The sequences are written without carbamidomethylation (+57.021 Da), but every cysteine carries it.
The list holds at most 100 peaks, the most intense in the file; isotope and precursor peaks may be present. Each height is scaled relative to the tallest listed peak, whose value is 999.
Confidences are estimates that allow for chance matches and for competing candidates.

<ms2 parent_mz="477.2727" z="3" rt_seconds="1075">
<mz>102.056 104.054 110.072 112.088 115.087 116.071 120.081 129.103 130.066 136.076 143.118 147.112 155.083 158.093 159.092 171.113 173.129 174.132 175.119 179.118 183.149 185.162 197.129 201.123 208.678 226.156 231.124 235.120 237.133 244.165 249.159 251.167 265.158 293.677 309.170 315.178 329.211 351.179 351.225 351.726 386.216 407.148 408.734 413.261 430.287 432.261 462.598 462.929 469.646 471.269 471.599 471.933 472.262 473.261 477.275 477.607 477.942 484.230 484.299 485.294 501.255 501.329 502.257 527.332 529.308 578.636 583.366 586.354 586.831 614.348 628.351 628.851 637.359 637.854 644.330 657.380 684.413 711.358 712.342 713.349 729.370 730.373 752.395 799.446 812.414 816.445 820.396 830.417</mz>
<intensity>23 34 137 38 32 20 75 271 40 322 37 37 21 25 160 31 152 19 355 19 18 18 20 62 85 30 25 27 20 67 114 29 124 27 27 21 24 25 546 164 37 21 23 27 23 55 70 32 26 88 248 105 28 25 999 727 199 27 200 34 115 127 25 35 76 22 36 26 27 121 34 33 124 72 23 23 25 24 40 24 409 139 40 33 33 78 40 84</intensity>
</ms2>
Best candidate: RTGWLDTVAVRR
Confidence in the match: confident, 99%
Precursor mass error: +0.9 ppm
Explained intensity: 70%
Bonds covered: 10 of 11
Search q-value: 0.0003
Matched peaks: 477.275 parent(3+); 477.607 parent(3+) isotope; 351.225 y6(2+); 729.370 b6; 175.119 y1; 471.599 parent-17(3+); 484.299 y4-17; 477.942 parent(3+) 2nd isotope; 351.726 y6(2+) isotope; 159.092 Imm-W; 173.129 TV-28 internal; 730.373 b6 isotope; 501.329 y4; 637.359 y11(2+); 614.348 b5; 501.255 b4; 471.933 parent-17(3+) isotope; 471.269 parent-18(3+); 830.417 b7; 201.123 TV internal; 712.342 b6-17; 112.088 Imm-R-17; 143.118 VA-28 internal; 583.366 y5-17; 628.351 b11(2+); 628.851 b11(2+) isotope; 799.446 y7-17; 812.414 b7-18; 171.113 VA internal; 251.167 y4(2+); 484.230 b4-17; 413.261 y3-17; 586.831 y10(2+); 158.093 b3(2+); 473.261 a4; 684.413 y6-17; 502.257 b4 isotope; 713.349 b6-17 isotope; 711.358 b6-18; 430.287 y3; 408.734 y7(2+); 315.178 b3; 174.132 TV-28 internal isotope

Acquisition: enzyme=trypsin. Instrument: Q Exactive, HCD.